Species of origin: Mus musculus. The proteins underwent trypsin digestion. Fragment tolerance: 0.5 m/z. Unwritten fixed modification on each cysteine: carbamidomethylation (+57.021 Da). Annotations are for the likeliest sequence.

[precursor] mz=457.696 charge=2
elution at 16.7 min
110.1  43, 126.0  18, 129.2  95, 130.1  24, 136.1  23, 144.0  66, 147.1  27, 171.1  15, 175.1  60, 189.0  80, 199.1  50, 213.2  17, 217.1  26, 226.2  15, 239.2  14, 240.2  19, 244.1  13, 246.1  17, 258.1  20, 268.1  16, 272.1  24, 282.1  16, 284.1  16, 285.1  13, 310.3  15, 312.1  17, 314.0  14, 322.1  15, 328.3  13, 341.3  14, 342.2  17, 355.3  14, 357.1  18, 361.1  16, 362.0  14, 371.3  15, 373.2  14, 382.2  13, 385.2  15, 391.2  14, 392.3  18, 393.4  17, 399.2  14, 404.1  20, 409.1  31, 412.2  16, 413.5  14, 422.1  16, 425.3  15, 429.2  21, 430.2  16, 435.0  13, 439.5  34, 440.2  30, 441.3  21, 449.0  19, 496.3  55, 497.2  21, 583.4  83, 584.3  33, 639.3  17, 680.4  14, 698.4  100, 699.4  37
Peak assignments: 698.4 [y6] | 583.4 [y5] | 189.0 [a2] | 175.1 [y1] | 496.3 [y4] | 199.1 [b2-H2O] | 699.4 [y6 iso1] | 584.3 [y5 iso1] | 409.1 [y3] | 217.1 [b2] | 136.1 [imm. Y] | 497.2 [y4 iso1] | 449.0 [prec-H2O^2] | 246.1 [y2]
Possible sequences:
1. DTDSSYAR: firm
Mods: none
Molecular formula: C36H55N11O17
Theoretical neutral mass: 913.3777 Da
Matched intensity: 39%
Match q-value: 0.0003
Protein: Ataxin-2 (Atxn2, O70305)
Location: 312-319
Taxon: Mus musculus
Order taken from the database: D1-T2